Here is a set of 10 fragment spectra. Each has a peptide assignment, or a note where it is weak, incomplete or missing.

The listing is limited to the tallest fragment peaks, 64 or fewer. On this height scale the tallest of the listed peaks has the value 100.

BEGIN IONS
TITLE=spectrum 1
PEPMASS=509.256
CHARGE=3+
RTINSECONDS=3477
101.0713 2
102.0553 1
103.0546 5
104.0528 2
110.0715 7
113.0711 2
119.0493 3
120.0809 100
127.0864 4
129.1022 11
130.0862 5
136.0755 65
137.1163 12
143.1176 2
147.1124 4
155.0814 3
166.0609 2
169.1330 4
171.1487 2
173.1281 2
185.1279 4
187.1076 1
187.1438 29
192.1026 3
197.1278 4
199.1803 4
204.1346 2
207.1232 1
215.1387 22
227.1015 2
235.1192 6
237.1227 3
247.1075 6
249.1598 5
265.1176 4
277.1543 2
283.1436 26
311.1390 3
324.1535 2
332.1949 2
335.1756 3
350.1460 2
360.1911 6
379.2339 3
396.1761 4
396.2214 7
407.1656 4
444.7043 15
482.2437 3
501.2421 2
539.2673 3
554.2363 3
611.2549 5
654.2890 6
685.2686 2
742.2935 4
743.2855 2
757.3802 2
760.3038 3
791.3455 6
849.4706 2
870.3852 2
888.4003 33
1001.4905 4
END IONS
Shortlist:
  FYTLIPHD[Carbamidomethyl]FGMK (moderate)
  FYTLIPHDFGM[Carbamidomethyl]K (very low)
Positional isomers that this scan does not fully resolve.
Ion assignments, taking the likeliest candidate: 147.1124 (y1+), 335.1756 (y3+), 482.2437 (y4+), 654.2890 (y5+), 791.3455 (y6+), 396.1761 (y6++), 888.4003 (y7+), 444.7043 (y7++), 1001.4905 (y8+), 501.2421 (y8++), 311.1390 (b2+), 129.1022 (y1-H2O+), 130.0862 (y1-NH3+), 870.3852 (y7-H2O+), 283.1436 (a2+), 187.1438 (int TL-CO), 197.1278 (int TL-H2O), 207.1232 (int PH-CO), 215.1387 (int TL), 235.1192 (int PH), 237.1227 (int YT-CO), 247.1075 (int YT-H2O), 265.1176 (int YT), 407.1656 (int PHD[Carbamidomethyl]), 554.2363 (int PHD[Carbamidomethyl]F), 611.2549 (int PHD[Carbamidomethyl]FG), 742.2935 (int PHD[Carbamidomethyl]FGM), 104.0528 (imm. M), 110.0715 (imm. H), 120.0809 (imm. F), 136.0755 (imm. Y)

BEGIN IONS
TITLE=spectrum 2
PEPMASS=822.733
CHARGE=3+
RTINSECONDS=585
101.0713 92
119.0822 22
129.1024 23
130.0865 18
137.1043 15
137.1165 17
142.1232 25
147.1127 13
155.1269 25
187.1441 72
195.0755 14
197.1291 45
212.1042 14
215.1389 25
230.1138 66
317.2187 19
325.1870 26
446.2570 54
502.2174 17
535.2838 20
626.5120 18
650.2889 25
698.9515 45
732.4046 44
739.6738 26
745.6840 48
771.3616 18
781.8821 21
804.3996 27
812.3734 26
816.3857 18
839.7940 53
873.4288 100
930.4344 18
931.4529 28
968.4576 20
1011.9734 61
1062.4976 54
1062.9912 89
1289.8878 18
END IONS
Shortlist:
  LTQTSGQSTHTH[Carbamidomethyl]KEPASGDEGIK (very low)
  LTQTSGQSTH[Carbamidomethyl]THKEPASGDEGIK (very low)
  LTQTSGQSTHTHKE[Carbamidomethyl]PASGDEGIK (very low)
  LTQTSGQSTHTHK[Carbamidomethyl]EPASGDEGIK (very low)
Positional isomers that this scan does not fully resolve.
Ion assignments, taking the likeliest candidate: 147.1127 (y1+), 317.2187 (y3+), 446.2570 (y4+), 873.4288 (y9+), 781.8821 (y14++), 968.4576 (y18++), 1011.9734 (y19++), 1062.4976 (y20++), 215.1389 (b2+), 129.1024 (y1-H2O+), 130.0865 (y1-NH3+), 197.1291 (b2-H2O+), 325.1870 (b3-H2O+), 187.1441 (a2+), 212.1042 (int TQ-H2O), 230.1138 (int TQ), 101.0713 (imm. Q), 1062.9912 (y20++ 13C)

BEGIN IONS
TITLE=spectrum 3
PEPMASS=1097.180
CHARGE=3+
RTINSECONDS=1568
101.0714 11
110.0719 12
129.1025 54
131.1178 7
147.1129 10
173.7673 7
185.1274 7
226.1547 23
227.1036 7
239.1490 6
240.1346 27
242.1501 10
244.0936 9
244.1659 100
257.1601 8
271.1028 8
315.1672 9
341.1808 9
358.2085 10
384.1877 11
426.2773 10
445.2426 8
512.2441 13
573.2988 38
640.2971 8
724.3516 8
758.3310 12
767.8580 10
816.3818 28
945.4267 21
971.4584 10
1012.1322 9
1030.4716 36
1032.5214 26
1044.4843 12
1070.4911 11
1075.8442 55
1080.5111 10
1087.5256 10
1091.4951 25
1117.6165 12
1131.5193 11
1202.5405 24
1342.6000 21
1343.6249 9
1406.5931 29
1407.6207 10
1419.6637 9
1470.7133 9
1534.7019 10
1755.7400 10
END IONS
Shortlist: no reliable match

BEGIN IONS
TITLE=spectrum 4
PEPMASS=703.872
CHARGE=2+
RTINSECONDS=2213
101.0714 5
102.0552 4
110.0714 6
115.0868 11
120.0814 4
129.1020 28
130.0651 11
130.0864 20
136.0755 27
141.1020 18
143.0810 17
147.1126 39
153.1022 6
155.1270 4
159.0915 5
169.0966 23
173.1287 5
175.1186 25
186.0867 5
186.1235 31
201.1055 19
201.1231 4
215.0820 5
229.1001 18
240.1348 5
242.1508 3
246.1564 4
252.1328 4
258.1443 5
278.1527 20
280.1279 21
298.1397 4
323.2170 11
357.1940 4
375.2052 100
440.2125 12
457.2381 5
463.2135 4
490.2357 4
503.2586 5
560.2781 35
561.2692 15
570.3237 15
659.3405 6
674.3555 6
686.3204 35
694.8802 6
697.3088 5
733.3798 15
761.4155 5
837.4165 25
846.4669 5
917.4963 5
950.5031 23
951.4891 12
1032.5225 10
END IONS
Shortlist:
  AAE[Carbamidomethyl]KLYLADPMK (low)
  AAEK[Carbamidomethyl]LYLADPMK (very low)
  [Carbamidomethyl]-AAEKLYLADPMK (very low)
Positional isomers that this scan does not fully resolve.
Ion assignments, taking the likeliest candidate: 147.1126 (y1+), 278.1527 (y2+), 375.2052 (y3+), 490.2357 (y4+), 561.2692 (y5+), 674.3555 (y6+), 837.4165 (y7+), 950.5031 (y8+), 143.0810 (b2+), 457.2381 (b4+), 570.3237 (b5+), 733.3798 (b6+), 846.4669 (b7+), 917.4963 (b8+), 1032.5225 (b9+), 129.1020 (y1-H2O+), 130.0864 (y1-NH3+), 357.1940 (y3-H2O+), 659.3405 (y11-H2O++), 440.2125 (b4-NH3+), 115.0868 (a2+), 201.1055 (int PM-CO), 229.1001 (int PM), 136.0755 (imm. Y)

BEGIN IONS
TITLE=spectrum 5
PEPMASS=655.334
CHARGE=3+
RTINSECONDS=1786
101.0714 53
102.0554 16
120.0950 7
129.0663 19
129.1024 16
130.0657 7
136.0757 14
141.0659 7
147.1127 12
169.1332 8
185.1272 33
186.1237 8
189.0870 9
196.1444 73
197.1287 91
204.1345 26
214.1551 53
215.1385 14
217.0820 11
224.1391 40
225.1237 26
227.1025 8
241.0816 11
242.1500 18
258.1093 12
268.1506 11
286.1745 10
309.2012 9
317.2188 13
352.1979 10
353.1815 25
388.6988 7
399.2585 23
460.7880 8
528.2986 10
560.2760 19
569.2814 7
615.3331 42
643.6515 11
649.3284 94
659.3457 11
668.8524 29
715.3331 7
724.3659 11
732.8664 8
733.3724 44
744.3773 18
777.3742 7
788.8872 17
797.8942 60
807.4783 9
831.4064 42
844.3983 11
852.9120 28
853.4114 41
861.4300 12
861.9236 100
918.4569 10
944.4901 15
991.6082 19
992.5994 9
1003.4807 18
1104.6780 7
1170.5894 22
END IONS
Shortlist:
  QLQEER[Label:13C(6)15N(4)]PELSESELTR[Label:13C(6)15N(4)] (very high)
Matched intensity: 73%
Ion assignments: 185.1272 (y1+), 286.1745 (y2+), 399.2585 (y3+), 528.2986 (y4+), 615.3331 (y5+), 744.3773 (y6+), 831.4064 (y7+), 944.4901 (y8+), 1170.5894 (y10+), 668.8524 (y11++), 733.3724 (y12++), 797.8942 (y13++), 861.9236 (y14++), 918.4569 (y15++), 242.1500 (b2+), 724.3659 (y12-H2O++), 788.8872 (y13-H2O++), 852.9120 (y14-H2O++), 853.4114 (y14-NH3++), 224.1391 (b2-H2O+), 225.1237 (b2-NH3+), 352.1979 (b3-H2O+), 353.1815 (b3-NH3+), 777.3742 (b6-NH3+), 388.6988 (b6-H2O++), 101.0714 (a1+), 214.1551 (a2+), 649.3284 (p-H2O+++), 189.0870 (int SE-CO), 197.1287 (int LT-H2O), 215.1385 (int LT), 217.0820 (int SE), 227.1025 (int PE), 258.1093 (int QE), 102.0554 (imm. E)

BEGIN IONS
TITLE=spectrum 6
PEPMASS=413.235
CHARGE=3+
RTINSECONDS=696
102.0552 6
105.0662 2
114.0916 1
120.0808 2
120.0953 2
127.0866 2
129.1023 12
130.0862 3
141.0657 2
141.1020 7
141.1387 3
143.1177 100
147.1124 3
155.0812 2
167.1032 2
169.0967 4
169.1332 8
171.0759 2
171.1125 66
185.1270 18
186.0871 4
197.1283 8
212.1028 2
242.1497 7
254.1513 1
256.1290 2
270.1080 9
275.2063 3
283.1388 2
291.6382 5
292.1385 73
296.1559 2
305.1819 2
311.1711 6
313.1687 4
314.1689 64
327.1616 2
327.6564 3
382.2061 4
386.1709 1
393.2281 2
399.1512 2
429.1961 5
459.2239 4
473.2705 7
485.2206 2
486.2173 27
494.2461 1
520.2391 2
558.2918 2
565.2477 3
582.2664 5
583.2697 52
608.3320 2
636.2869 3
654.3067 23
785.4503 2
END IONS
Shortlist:
  [Delta:H(2)C(2)]-VAGGAAPSKPASAK (very low)
Ion assignments: 147.1124 (y1+), 305.1819 (y3+), 473.2705 (y5+), 785.4503 (y8+), 393.2281 (y8++), 197.1283 (b2+), 254.1513 (b3+), 311.1711 (b4+), 382.2061 (b5+), 129.1023 (y1-H2O+), 130.0862 (y1-NH3+), 169.1332 (a2+)

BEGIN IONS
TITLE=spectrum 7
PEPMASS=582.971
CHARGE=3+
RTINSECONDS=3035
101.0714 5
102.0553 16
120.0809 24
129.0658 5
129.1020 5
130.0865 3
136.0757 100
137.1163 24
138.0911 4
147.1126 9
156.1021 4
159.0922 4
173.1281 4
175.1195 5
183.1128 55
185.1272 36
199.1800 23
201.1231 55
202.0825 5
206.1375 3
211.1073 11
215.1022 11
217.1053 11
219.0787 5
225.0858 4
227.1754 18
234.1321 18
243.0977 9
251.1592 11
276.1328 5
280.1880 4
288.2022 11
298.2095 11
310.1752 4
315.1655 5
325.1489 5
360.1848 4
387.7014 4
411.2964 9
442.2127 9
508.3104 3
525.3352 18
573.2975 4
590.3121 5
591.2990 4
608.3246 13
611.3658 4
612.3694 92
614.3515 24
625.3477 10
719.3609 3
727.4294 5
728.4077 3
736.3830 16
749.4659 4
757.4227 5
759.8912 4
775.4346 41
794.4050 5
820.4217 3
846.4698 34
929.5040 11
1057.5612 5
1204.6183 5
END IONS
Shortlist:
  EVNK[Label:13C(6)15N(2)]FQM[Oxidation]AYSNLLR[Label:13C(6)15N(4)] (very high)
Matched intensity: 68%
Ion assignments: 185.1272 (y1+), 298.2095 (y2+), 411.2964 (y3+), 525.3352 (y4+), 612.3694 (y5+), 775.4346 (y6+), 846.4698 (y7+), 759.8912 (y12++), 508.3104 (y4-NH3+), 757.4227 (y6-H2O+), 929.5040 (y8-CH4SO+), 1057.5612 (y9-CH4SO+), 211.1073 (b2-H2O+), 325.1489 (b3-H2O+), 608.3246 (b5-H2O+), 736.3830 (b6-H2O+), 442.2127 (b7-H2O++), 102.0553 (a1+), 201.1231 (a2+), 315.1655 (a3+), 199.1800 (int LL-CO), 202.0825 (int SN), 219.0787 (int M[Oxidation]A), 227.1754 (int LL), 251.1592 (int NK[Label:13C(6)15N(2)]), 276.1328 (int FQ), 101.0714 (imm. Q), 120.0809 (imm. F), 136.0757 (imm. Y)

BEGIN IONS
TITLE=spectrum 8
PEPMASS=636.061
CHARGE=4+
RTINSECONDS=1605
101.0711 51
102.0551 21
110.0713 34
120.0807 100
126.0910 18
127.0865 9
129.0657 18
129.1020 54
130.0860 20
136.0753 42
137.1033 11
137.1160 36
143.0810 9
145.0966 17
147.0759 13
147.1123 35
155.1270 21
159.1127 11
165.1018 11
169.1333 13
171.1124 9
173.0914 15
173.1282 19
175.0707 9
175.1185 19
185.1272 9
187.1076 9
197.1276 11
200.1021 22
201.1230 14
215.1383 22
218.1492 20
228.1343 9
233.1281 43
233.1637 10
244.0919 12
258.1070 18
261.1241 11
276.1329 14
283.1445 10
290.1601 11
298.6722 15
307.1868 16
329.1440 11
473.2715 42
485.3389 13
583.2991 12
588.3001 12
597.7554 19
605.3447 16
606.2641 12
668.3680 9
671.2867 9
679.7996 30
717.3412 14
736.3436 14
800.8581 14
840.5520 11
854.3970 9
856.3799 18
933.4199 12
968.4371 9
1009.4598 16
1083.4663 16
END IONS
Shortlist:
  K[Acetyl]KDQVTAQEIFQDNHEDGPTAK (moderate)
  KK[Acetyl]DQVTAQEIFQDNHEDGPTAK (very low)
  [Acetyl]-KKDQVTAQEIFQDNHEDGPTAK (very low)
Positional isomers that this scan does not fully resolve.
Ion assignments, taking the likeliest candidate: 147.1123 (y1+), 218.1492 (y2+), 473.2715 (y5+), 588.3001 (y6+), 717.3412 (y7+), 854.3970 (y8+), 968.4371 (y9+), 1083.4663 (y10+), 606.2641 (y11++), 679.7996 (y12++), 736.3436 (y13++), 800.8581 (y14++), 129.1020 (y1-H2O+), 130.0860 (y1-NH3+), 201.1230 (y2-NH3+), 228.1343 (y5-H2O++), 597.7554 (y11-NH3++), 671.2867 (y12-NH3++), 856.3799 (y15-NH3++), 329.1440 (int AQE), 101.0711 (imm. Q), 102.0551 (imm. E), 110.0713 (imm. H), 120.0807 (imm. F), 126.0910 (imm. K(ac)-NH3)

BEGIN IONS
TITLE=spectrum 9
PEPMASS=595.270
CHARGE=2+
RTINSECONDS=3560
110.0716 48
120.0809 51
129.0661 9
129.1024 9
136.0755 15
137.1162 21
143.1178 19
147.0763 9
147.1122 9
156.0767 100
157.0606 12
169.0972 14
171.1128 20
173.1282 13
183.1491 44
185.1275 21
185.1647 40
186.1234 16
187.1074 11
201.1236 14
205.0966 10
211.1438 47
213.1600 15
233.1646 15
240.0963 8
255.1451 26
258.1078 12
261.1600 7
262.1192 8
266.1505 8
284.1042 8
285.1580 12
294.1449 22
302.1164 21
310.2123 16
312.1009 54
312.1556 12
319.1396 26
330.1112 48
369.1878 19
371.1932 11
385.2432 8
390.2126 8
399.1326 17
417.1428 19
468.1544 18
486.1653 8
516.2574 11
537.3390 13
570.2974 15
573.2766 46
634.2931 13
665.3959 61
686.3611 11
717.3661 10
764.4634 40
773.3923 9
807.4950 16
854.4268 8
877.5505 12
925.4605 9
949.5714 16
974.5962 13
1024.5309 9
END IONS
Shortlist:
  C[Pyro-carbamidomethyl]SVSSLGFNVH (moderate)
Ion assignments: 156.0767 (y1+), 255.1451 (y2+), 369.1878 (y3+), 516.2574 (y4+), 573.2766 (y5+), 686.3611 (y6+), 773.3923 (y7+), 330.1112 (b3+), 417.1428 (b4+), 312.1009 (b3-H2O+), 399.1326 (b4-H2O+), 486.1653 (b5-H2O+), 302.1164 (a3+), 319.1396 (int GFN), 110.0716 (imm. H), 120.0809 (imm. F)

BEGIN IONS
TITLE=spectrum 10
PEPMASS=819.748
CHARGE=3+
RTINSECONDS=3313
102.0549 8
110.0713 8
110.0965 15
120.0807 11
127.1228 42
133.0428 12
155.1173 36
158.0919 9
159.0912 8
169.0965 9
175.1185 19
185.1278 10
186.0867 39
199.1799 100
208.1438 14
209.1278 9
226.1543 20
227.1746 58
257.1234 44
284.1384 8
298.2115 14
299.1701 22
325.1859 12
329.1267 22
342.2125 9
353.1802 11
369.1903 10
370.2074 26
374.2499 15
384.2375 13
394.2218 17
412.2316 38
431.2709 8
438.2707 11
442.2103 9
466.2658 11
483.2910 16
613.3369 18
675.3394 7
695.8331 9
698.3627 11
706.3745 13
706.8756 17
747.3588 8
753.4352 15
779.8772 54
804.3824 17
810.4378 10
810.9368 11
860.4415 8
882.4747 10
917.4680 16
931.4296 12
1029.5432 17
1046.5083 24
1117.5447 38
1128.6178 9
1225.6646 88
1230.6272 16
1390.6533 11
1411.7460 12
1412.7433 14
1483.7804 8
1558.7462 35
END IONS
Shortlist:
  IIANALSSEPAC[Carbamidomethyl]LAEIEED[Carbamidomethyl]KAR (very low)
  IIANALSSEPAC[Carbamidomethyl]LAEIEE[Carbamidomethyl]DKAR (very low)
  IIANALSSEPAC[Carbamidomethyl]LAEIEEDK[Carbamidomethyl]AR (very low)
Positional isomers that this scan does not fully resolve.
Ion assignments, taking the likeliest candidate: 175.1185 (y1+), 374.2499 (y3+), 675.3394 (y5+), 804.3824 (y6+), 917.4680 (y7+), 1046.5083 (y8+), 1117.5447 (y9+), 1230.6272 (y10+), 1390.6533 (y11+), 695.8331 (y11++), 1558.7462 (y13+), 779.8772 (y13++), 931.4296 (y16++), 227.1746 (b2+), 298.2115 (b3+), 483.2910 (b5+), 158.0919 (y1-NH3+), 466.2658 (b5-NH3+), 199.1799 (a2+), 257.1234 (int ANA), 299.1701 (int IAN), 329.1267 (int PAC[Carbamidomethyl]), 370.2074 (int IANA), 442.2103 (int PAC[Carbamidomethyl]L), 102.0549 (imm. E), 133.0428 (imm. C(cam))

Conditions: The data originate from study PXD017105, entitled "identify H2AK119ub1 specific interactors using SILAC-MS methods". Sample species: Homo sapiens. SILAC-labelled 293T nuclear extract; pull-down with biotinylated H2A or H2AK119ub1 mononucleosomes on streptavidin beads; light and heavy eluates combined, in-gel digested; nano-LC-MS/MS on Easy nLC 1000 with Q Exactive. Sample details: strain: HEK293T; material: nuclear extract pull-down; extract: mononucleosome pull-down, in-gel digest; bait: H2AK119ub1 mononucleosome and unmodified H2A mononucleosome mixed. Peptides were generated by digestion with trypsin. Spectra were recorded on Q Exactive using HCD fragmentation.